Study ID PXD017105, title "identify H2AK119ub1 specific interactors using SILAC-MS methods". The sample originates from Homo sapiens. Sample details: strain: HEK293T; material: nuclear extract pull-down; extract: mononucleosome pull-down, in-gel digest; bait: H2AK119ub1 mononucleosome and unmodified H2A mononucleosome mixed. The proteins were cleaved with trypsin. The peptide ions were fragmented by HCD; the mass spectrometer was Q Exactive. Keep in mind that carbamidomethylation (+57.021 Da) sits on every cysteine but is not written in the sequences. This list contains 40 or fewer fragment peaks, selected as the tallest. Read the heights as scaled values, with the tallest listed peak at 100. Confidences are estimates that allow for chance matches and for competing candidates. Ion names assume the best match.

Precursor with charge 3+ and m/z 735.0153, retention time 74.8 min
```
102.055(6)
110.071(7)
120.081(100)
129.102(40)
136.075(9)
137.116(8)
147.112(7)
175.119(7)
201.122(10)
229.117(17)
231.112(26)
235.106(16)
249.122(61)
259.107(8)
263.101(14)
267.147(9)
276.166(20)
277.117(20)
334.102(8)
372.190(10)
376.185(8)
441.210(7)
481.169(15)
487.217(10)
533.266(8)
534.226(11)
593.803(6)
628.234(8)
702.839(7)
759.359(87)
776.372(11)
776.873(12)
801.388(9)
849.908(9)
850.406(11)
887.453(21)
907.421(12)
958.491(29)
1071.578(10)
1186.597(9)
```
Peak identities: y1 +R at 175.12, y2 +T at 276.17, y4 +QE at 533.27, y6 +PE at 759.36, y7 +K at 887.45, y8 +A at 958.49, y9 +I at 1071.58, y10 +D at 1186.60, y10++ at 593.80, y11++ +W[+31.9898] at 702.84, y12++ +F at 776.37, y13++ +F at 849.91, y14++ +D at 907.42, b2 +EF at 277.12, b2-H2O at 259.11, b3-H2O at 372.19, b4-H2O at 487.22, a1 at 102.06, a2 at 249.12, internal-LD-CO at 201.12, internal-LD at 229.12, internal-DF-CO at 235.11, internal-DF at 263.10, internal-W[+31.9898]D at 334.10, internal-FLD at 376.19, internal-FW[+31.9898]D at 481.17, internal-DFFW[+31.9898] at 628.23, F immonium at 120.08, y12++ M+1 at 776.87, y13++ M+1 at 850.41
Match: EFLDFFW[+31.9898]DIAKPEQETR
Estimated probability: 90%
Modified residues: dioxidation on W7
Calculated mass: 2202.0269 Da
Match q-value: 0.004
Protein's organism: Homo sapiens
Order taken from the database: E1-F2, P12-E13, Q14-E15